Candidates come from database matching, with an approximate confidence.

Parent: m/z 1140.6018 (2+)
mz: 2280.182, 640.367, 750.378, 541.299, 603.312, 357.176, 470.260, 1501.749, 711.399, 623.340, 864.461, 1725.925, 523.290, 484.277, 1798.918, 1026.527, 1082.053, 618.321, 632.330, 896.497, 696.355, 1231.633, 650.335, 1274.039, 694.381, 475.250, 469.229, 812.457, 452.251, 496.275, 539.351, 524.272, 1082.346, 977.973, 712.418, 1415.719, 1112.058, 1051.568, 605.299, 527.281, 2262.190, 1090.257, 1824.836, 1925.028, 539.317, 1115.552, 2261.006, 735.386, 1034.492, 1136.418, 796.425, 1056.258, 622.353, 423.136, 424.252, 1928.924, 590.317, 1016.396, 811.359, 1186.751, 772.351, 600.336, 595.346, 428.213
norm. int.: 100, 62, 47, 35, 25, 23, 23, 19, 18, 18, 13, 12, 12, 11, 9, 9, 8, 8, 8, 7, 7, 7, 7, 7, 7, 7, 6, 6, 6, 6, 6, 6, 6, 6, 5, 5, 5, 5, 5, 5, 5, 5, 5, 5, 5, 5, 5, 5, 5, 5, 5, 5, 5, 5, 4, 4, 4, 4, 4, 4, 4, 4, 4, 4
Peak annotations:
357.176 b(3)
452.251 b(4)-H2O
470.260 b(4)
475.250 y(4)
523.290 b(5)-H2O
524.272 b(5)-NH3
541.299 b(5)
603.312 y(5)
618.321 y(10)-H2O++
622.353 b(6)-H2O
623.340 b(6)-NH3
640.367 b(6)
694.381 b(7)-NH3
711.399 b(7)
750.378 y(6)
812.457 b(8)
1026.527 y(8)
2280.182 parent
Possible identities: {"ENIIAVATTNNLYIFQDKVN": "98%"}
Calculated monoisotopic mass: 2279.1798 Da
Precursor error: +4.1 ppm
Matched intensity: 60%
Species: Homo sapiens
Order not fixed by the main ion series: E1-I3, T9-L12, Y13-I14, D17-N20

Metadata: The sample is from Homo sapiens. Sample conditions: strain: Caco-2; material: cells. Digestion enzyme: trypsin. Instrument | Q Exactive. Note that fragments of known charge are reported as if singly charged.